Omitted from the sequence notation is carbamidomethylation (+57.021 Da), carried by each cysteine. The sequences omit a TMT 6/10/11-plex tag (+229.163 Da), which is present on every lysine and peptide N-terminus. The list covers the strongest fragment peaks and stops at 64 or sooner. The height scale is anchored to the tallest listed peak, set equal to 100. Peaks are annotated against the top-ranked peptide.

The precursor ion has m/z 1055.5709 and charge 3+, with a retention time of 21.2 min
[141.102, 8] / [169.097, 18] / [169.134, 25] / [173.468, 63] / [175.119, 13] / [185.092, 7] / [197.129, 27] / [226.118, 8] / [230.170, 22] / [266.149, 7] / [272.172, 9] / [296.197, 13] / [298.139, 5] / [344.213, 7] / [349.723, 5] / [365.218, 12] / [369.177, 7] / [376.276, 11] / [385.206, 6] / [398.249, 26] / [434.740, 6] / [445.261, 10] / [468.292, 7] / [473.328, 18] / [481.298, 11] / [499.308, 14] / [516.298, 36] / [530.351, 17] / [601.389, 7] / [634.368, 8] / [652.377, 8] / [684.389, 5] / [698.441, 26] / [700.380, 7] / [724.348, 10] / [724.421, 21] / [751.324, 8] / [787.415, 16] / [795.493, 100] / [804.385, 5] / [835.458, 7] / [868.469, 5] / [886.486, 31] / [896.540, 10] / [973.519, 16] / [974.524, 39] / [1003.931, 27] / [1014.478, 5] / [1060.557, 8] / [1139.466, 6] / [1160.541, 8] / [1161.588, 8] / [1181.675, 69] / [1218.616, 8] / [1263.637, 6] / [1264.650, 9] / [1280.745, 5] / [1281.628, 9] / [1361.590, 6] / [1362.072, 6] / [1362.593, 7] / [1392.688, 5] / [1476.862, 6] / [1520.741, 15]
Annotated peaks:
376.28  y(1) +K
473.33  y(2) +P
530.35  y(3) +G
601.39  y(4) +A
698.44  y(5) +P
349.72  y(5)++
795.49  y(6) +P
398.25  y(6)++
896.54  y(7) +T
1181.68  y(10) +PST
1280.75  y(11) +V
1476.86  y(13) +PV
516.30  b(3) +ASQ
700.38  b(5) +PS
787.42  b(6) +S
886.49  b(7) +V
973.52  b(8) +S
1060.56  b(9) +S
1161.59  b(10) +T
1218.62  b(11) +G
1392.69  b(13) +SS
1520.74  b(14) +Q
868.47  b(7)-H2O
141.10  internal-PA-CO
169.10  internal-PA
169.13  internal-PV-CO
185.09  internal-PS
197.13  internal-PV
226.12  internal-QP
266.15  internal-PAP
296.20  internal-PVV
365.22  internal-PAPV
385.21  internal-VPST
230.17  tag ion
Hits:
1) ASQPSSVSSTGSSQPAPVVPSTTPPAGPK: 99%
Matched intensity: 63%
Bonds covered: 20 of 28
Source protein: Uncharacterized protein (CTHT_0004870, G0RXZ7)
Protein positions: 504-532
Protein's organism: Chaetomium thermophilum

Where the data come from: The sample is from Thermochaetoides thermophila. The peptides come from proteins digested with trypsin. Measured on Q Exactive Plus (HCD).